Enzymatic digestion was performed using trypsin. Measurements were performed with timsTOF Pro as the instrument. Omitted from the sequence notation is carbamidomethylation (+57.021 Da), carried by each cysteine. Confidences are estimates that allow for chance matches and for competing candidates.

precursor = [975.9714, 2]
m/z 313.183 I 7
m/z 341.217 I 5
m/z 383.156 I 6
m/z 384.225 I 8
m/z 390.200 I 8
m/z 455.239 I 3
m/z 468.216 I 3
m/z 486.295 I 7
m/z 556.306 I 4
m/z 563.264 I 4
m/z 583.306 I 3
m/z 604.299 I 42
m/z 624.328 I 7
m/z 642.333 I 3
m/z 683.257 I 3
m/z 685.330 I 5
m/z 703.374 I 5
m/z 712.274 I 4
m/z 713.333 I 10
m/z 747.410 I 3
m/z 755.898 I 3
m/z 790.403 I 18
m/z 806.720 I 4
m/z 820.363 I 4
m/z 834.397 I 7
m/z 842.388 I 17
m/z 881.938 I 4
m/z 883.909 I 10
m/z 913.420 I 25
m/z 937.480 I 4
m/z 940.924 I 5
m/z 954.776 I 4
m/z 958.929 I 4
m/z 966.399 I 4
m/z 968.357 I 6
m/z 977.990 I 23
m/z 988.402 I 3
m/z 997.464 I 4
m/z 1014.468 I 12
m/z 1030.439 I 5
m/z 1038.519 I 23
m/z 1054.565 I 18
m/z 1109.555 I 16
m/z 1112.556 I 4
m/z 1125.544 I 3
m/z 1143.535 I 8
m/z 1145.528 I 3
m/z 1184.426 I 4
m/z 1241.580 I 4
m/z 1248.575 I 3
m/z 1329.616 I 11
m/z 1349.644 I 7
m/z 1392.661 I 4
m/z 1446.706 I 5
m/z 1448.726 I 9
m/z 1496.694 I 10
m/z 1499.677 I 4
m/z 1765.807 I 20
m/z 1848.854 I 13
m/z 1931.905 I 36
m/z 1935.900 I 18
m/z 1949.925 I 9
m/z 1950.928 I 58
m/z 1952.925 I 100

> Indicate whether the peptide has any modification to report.
No modifications to list.

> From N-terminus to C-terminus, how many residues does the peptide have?
Length: 18 residues.

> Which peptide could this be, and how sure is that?
AIQAAEEEATFSVVDNTR
How sure: 99%
Could also be: -

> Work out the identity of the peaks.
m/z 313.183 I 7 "b3+"
m/z 341.217 I 5 "?"
m/z 383.156 I 6 "?"
m/z 384.225 I 8 "b4+"
m/z 390.200 I 8 "?"
m/z 455.239 I 3 "?"
m/z 468.216 I 3 "?"
m/z 486.295 I 7 "?"
m/z 556.306 I 4 "?"
m/z 563.264 I 4 "?"
m/z 583.306 I 3 "?"
m/z 604.299 I 42 "y5+"
m/z 624.328 I 7 "?"
m/z 642.333 I 3 "?"
m/z 683.257 I 3 "?"
m/z 685.330 I 5 "?"
m/z 703.374 I 5 "y6+"
m/z 712.274 I 4 "?"
m/z 713.333 I 10 "b7+"
m/z 747.410 I 3 "?"
m/z 755.898 I 3 "?"
m/z 790.403 I 18 "y7+"
m/z 806.720 I 4 "?"
m/z 820.363 I 4 "?"
m/z 834.397 I 7 "?"
m/z 842.388 I 17 "b8+"
m/z 881.938 I 4 "?"
m/z 883.909 I 10 "y16++"
m/z 913.420 I 25 "b9+"
m/z 937.480 I 4 "y8+"
m/z 940.924 I 5 "?"
m/z 954.776 I 4 "?"
m/z 958.929 I 4 "?"
m/z 966.399 I 4 "?"
m/z 968.357 I 6 "?"
m/z 977.990 I 23 "?"
m/z 988.402 I 3 "?"
m/z 997.464 I 4 "b10-NH3+"
m/z 1014.468 I 12 "b10+"
m/z 1030.439 I 5 "?"
m/z 1038.519 I 23 "y9+"
m/z 1054.565 I 18 "?"
m/z 1109.555 I 16 "y10+"
m/z 1112.556 I 4 "?"
m/z 1125.544 I 3 "?"
m/z 1143.535 I 8 "b11-H2O+"
m/z 1145.528 I 3 "?"
m/z 1184.426 I 4 "?"
m/z 1241.580 I 4 "?"
m/z 1248.575 I 3 "b12+"
m/z 1329.616 I 11 "b13-H2O+"
m/z 1349.644 I 7 "y12-H2O+"
m/z 1392.661 I 4 "?"
m/z 1446.706 I 5 "b14+"
m/z 1448.726 I 9 "?"
m/z 1496.694 I 10 "y13+"
m/z 1499.677 I 4 "?"
m/z 1765.807 I 20 "?"
m/z 1848.854 I 13 "?"
m/z 1931.905 I 36 "?"
m/z 1935.900 I 18 "?"
m/z 1949.925 I 9 "?"
m/z 1950.928 I 58 "precursor+"
m/z 1952.925 I 100 "?"